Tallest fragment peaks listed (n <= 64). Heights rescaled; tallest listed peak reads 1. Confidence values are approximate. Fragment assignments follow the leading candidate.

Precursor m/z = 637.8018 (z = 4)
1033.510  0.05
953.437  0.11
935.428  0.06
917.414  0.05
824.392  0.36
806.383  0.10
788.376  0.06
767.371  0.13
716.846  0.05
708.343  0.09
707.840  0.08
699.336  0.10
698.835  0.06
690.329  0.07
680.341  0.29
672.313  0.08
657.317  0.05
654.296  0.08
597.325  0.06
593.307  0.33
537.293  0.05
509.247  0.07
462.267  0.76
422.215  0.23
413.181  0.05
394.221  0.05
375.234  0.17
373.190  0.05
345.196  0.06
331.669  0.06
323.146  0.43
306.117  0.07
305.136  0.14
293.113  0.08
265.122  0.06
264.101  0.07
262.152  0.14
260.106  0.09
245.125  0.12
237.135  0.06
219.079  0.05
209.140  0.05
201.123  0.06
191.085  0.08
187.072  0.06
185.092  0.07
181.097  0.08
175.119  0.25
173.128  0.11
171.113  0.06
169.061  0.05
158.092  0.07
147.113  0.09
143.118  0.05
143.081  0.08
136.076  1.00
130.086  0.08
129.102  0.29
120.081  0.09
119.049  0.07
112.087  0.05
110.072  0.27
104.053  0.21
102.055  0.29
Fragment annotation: {"102.055": "immonium E", "104.053": "immonium M", "110.072": "immonium H", "112.087": "immonium R-NH3", "136.076": "immonium Y", "158.092": "a2", "169.061": "b2-NH3", "173.128": "internal SL-CO", "175.119": "y1", "187.072": "internal EG", "191.085": "internal SM-CO", "201.123": "internal SL", "209.140": "internal HV-CO", "219.079": "internal SM", "237.135": "internal HV", "245.125": "y2-NH3", "262.152": "y2", "293.113": "internal YE", "305.136": "b3-H2O", "306.117": "b3-NH3", "323.146": "b3", "331.669": "y6-H2O^2", "375.234": "y3", "394.221": "a4", "422.215": "b4", "462.267": "y4", "509.247": "b5", "593.307": "y5", "654.296": "b6-H2O", "657.317": "b12-H2O^2", "672.313": "b6", "680.341": "y6", "707.840": "b13-H2O^2", "708.343": "b13-H2O^2+i", "716.846": "b13^2", "767.371": "y7", "788.376": "y21^3", "806.383": "y8-H2O", "824.392": "y8", "935.428": "y9-H2O", "953.437": "y9"}
Top candidate: ANHVSYKPTMTTTYEGSSMSLSR
Estimated confidence: near certain
Formula: C107H170N30O38S2
Monoisotopic mass: 2547.1734 Da
Error: +1.9 ppm
Explained intensity: 80%
Backbone bonds with an ion: 15 of 22
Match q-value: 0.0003
From protein: Protein bicaudal C homolog 1 (BICC1, Q9H694)
Position in protein: 778-800
Measured neutral mass: 2547.178 Da

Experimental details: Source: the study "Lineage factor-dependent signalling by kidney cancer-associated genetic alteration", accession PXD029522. The material is from Homo sapiens. Enzyme used for proteolysis: trypsin. How were the spectra acquired? On Q Exactive, using HCD.